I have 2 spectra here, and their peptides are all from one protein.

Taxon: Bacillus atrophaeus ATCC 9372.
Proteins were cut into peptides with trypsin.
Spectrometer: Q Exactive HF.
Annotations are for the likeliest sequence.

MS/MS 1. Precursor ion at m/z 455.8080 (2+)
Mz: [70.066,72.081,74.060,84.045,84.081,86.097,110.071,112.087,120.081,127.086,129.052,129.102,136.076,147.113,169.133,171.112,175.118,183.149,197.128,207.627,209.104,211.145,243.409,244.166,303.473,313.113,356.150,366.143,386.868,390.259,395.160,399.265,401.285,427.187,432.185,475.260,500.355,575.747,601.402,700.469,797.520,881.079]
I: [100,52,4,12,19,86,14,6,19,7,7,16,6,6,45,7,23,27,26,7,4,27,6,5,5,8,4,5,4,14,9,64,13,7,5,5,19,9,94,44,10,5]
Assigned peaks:
175.118 → y1
401.285 → y3
500.355 → y4
601.402 → y5
700.469 → y6
797.520 → y7
399.265 → y7++
211.145 → b2
390.259 → y7-H2O++
183.149 → a2
169.133 → int. PV-CO
197.128 → int. PV
70.066 → immonium P
72.081 → immonium V
74.060 → immonium T
86.097 → immonium L/I
112.087 → immonium R-NH3
Sequences that fit:
* LPVTVLLR | 99%

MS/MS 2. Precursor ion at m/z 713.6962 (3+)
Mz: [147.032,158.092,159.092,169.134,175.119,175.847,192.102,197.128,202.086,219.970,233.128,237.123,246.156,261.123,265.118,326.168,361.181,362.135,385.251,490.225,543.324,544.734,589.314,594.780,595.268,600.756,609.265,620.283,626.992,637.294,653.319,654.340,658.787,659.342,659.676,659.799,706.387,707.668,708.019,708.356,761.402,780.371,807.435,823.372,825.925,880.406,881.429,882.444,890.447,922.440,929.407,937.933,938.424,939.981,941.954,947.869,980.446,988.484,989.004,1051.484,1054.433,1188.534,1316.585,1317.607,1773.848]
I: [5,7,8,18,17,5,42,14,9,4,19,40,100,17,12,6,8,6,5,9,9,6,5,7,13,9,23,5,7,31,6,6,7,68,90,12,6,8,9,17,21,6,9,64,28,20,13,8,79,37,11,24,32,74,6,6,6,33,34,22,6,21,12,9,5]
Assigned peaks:
175.119 → y1
385.251 → y3
543.324 → y5
706.387 → y6
807.435 → y7
589.314 → y10++
761.402 → y13++
825.925 → y14++
890.447 → y15++
939.981 → y16++
626.992 → y16+++
659.342 → y17+++
261.123 → b2
158.092 → y1-NH3
233.128 → a2
708.019 → precursor-NH3+++
326.168 → int. PVE
659.676 → y17+++ isotope
708.356 → precursor-NH3+++ isotope
Sequences that fit:
* YPVEESKERDVTYSAPLR | 99%
Likely also present: YTDSNNKQHEVWFEDAR, charge 3, m/z 713.66; its peaks: y2 246.156, b2 265.118, y3 361.181, y4 490.225, y5 637.294, y6 823.372, y7 922.440, y8 1051.484, y9 1188.534, b11 1316.585

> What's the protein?
DNA-directed RNA polymerase subunit beta (rpoB, A0ABM5M3Q1).

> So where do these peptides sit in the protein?
YPVEESKERDVTYSAPLR (76-93), LPVTVLLR (190-197).

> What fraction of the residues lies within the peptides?
Covered residues: 26/1194 (2%).